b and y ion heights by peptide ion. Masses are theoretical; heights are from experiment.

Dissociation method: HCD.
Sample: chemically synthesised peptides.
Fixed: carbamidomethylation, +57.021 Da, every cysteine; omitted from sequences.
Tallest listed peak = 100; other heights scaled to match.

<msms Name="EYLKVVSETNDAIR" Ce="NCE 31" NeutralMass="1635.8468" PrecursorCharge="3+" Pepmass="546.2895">
<MZ>175.119 288.203 293.113 294.659 345.182 359.240 406.197 474.267 534.292 588.310 633.361 672.878 689.358 732.429 754.409 818.400 905.432 948.504 1004.501 1103.569</MZ>
<rel>30 22 10 3 9 58 2 74 12 100 6 10 71 5 2 14 26 3 10 7</rel>
<ion>"y1" "y2" "b2" "y5^2" "y6^2" "y3" "b3" "y4" "b4" "y5" "b5" "y12^2" "y6" "b6" "y13^2" "y7" "y8" "b8" "y9" "y10"</ion>
</msms>

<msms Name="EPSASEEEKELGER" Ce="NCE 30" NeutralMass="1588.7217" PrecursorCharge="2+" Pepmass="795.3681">
<MZ>175.119 227.103 304.162 314.135 361.183 385.172 472.204 474.267 495.249 559.770 601.246 603.310 638.804 682.320 730.289 730.847 859.332 860.447 987.427 989.490 1116.469 1118.532 1205.564 1229.553 1276.602 1363.634 1415.617</MZ>
<rel>25 7 2 2 36 7 4 43 3 7 5 62 31 59 4 100 5 41 2 55 4 37 62 2 15 28 2</rel>
<ion>"y1" "b2" "y2" "b3" "y3" "b4" "b5" "y4" "y8^2" "y9^2" "b6" "y5" "y11^2" "y12^2" "b7" "y13^2" "b8" "y7" "b9" "y8" "b10" "y9" "y10" "b11" "y11" "y12" "b13"</ion>
</msms>

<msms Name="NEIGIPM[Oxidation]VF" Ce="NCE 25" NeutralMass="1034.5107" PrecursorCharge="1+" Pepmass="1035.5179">
<MZ>244.093 265.155 357.177 412.190 414.198 509.243 527.282 622.327 624.335 679.348 771.371 792.432 870.439 921.475</MZ>
<rel>2 1 2 1 11 100 5 2 1 1 1 2 3 1</rel>
<ion>"b2" "y2" "b3" "y3" "b4" "y4" "b5" "y5" "b6" "y6" "b7" "y7" "b8" "y8"</ion>
</msms>